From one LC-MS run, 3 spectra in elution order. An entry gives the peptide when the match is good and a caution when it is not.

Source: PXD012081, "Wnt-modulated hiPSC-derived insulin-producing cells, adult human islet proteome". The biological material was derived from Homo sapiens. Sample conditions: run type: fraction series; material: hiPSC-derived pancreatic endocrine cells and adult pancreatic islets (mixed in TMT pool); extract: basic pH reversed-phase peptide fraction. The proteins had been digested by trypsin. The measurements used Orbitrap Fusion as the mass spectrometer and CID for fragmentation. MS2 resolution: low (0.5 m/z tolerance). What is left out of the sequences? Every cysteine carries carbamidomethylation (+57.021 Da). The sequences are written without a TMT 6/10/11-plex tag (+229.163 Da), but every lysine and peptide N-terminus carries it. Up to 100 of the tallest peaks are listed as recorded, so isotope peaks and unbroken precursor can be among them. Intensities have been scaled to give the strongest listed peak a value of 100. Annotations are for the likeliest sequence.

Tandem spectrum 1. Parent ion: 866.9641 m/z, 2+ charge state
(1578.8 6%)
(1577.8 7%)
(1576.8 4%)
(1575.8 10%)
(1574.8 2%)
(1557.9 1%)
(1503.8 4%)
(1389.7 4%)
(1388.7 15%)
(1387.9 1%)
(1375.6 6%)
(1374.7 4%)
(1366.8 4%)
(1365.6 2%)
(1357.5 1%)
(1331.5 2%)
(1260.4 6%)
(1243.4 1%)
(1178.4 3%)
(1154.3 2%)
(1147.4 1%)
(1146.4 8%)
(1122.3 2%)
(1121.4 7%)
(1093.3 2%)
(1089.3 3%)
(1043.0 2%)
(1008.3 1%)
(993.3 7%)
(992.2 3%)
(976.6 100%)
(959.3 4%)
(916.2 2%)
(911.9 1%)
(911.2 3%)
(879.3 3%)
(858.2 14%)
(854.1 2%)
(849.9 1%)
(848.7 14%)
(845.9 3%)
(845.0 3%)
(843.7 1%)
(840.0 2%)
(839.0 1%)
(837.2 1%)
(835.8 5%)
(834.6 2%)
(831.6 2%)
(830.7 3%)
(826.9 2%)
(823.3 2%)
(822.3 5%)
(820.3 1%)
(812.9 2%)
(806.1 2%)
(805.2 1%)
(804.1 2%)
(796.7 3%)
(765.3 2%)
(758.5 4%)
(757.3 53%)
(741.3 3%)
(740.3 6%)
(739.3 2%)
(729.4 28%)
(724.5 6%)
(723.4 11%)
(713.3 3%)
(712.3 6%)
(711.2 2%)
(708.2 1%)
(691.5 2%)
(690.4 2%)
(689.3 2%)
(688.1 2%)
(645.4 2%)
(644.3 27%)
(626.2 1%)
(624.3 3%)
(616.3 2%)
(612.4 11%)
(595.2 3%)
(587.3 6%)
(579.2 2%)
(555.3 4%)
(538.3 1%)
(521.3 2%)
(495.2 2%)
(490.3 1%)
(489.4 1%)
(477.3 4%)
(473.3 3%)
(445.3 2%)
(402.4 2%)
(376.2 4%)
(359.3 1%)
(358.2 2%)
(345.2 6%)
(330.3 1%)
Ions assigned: 555.3 [y5]; 612.4 [y6]; 822.3 [y8]; 976.6 [y10]; 1146.4 [y12]; 1331.5 [y14]; 1388.7 [y15]; 345.2 [b1]; 402.4 [b2]; 473.3 [b3]; 587.3 [b4]; 644.3 [b5]; 757.3 [b6]; 1178.4 [b11]; 595.2 [y6-NH3]; 740.3 [b6-NH3]; 445.3 [a3]; 729.4 [a6]; 858.2 [precursor-H2O²⁺]; 645.4 [b5 M+1]; 741.3 [b6-NH3 M+1]; 823.3 [y8 M+1]; 1147.4 [y12 M+1]; 1389.7 [y15 M+1]
Match: DGANGIPGPIGP[+15.9949]P[+15.9949]GPR
Assignment confidence: uncertain
Competing matches: DGANGIPGPIGPP[+15.9949]GP[+15.9949]R, outside chance
The fragments leave the site open.

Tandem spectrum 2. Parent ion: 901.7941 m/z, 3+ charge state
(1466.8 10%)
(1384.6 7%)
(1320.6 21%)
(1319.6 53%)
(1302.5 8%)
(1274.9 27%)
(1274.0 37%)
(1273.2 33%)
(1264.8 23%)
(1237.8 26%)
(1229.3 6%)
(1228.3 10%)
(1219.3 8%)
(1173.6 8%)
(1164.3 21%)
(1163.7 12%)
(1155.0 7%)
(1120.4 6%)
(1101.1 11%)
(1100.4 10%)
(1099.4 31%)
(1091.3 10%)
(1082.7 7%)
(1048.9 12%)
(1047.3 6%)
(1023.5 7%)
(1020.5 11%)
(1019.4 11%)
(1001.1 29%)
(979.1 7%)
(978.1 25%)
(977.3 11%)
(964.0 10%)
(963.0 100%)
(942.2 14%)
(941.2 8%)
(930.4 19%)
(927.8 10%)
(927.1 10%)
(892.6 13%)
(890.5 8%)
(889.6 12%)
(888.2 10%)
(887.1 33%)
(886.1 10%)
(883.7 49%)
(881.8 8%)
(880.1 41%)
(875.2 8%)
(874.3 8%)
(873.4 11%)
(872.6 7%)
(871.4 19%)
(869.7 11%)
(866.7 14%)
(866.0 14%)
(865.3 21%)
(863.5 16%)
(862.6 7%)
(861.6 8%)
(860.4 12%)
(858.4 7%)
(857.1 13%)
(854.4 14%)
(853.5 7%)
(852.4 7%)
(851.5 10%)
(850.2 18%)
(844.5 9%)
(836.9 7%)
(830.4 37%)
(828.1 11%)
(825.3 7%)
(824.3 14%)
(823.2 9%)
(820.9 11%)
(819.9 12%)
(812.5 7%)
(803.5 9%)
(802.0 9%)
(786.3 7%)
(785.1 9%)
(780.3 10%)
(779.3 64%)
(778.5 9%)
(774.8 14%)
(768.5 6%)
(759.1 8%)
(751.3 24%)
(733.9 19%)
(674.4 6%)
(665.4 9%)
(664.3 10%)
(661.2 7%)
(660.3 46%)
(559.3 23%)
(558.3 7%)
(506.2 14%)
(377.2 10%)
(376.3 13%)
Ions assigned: 376.3 [y1]; 803.5 [y5]; 1319.6 [y9]; 660.3 [y9²⁺]; 1466.8 [y10]; 733.9 [y10²⁺]; 819.9 [y12²⁺]; 863.5 [y13²⁺]; 927.8 [y15²⁺]; 963.0 [y16²⁺]; 1020.5 [y17²⁺]; 1048.9 [y18²⁺]; 1099.4 [y19²⁺]; 506.2 [b2]; 664.3 [b4]; 779.3 [b5]; 850.2 [b6]; 1384.6 [b12]; 1155.0 [y20-H2O²⁺]; 1047.3 [b9-H2O]; 1164.3 [y20²⁺ or b20²⁺]; 780.3 [b5 M+1]; 1320.6 [y9 M+1]
Match: FETGDAGASATFPMQCSALRK
Assignment confidence: secure
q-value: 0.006 | Specificity: one end was not made by the enzyme | Residues the ladder does not order: F1-E2, G7-A8, A10-T11, P13-C16, S17-R20

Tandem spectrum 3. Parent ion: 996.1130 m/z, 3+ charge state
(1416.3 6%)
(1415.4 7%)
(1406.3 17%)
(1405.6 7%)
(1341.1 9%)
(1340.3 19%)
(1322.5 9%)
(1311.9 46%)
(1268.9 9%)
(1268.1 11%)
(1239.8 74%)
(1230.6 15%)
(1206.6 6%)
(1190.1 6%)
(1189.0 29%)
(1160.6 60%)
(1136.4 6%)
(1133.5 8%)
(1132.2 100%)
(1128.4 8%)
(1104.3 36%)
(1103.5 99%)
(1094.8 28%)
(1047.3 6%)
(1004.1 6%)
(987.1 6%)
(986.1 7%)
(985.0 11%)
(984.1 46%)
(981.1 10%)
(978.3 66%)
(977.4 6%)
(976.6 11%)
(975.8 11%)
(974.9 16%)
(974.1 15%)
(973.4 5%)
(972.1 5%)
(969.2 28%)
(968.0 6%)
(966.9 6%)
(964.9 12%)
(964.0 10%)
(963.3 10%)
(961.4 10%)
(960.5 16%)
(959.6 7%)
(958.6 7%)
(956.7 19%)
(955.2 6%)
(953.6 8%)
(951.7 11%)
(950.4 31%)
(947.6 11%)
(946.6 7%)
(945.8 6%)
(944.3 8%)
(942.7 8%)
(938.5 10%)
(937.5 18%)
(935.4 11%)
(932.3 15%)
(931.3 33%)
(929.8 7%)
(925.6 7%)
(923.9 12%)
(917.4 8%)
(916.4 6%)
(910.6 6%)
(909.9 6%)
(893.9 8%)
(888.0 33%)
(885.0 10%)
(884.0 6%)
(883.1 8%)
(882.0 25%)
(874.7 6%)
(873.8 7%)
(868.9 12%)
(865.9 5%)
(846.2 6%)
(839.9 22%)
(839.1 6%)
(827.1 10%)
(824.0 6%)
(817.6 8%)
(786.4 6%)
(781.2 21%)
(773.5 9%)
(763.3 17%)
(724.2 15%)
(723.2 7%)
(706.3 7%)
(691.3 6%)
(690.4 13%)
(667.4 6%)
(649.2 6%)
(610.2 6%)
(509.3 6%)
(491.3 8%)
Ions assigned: 509.3 [y6]; 667.4 [y8]; 724.2 [y9]; 781.2 [y10]; 953.6 [y20²⁺]; 1322.5 [b9]; 935.4 [b14²⁺]; 1103.5 [b17²⁺]; 1132.2 [b18²⁺]; 1160.6 [b19²⁺]; 1189.0 [b20²⁺]; 1239.8 [b21²⁺]; 1268.1 [b22²⁺]; 1311.9 [b23²⁺]; 1340.3 [b24²⁺]; 1405.6 [b25²⁺]; 491.3 [y6-H2O]; 649.2 [y8-H2O]; 706.3 [y9-H2O]; 763.3 [y10-H2O]; 1094.8 [b17-H2O²⁺]; 1230.6 [b21-H2O²⁺]
Match: EAESCDCLQGFQLTHSLGGGTGSGMGT
Assignment confidence: secure
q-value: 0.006 | Specificity: one end was not made by the enzyme | Residues the ladder does not order: E1-C7, L8-Q9, G10-T14, H15-L17, G26-T27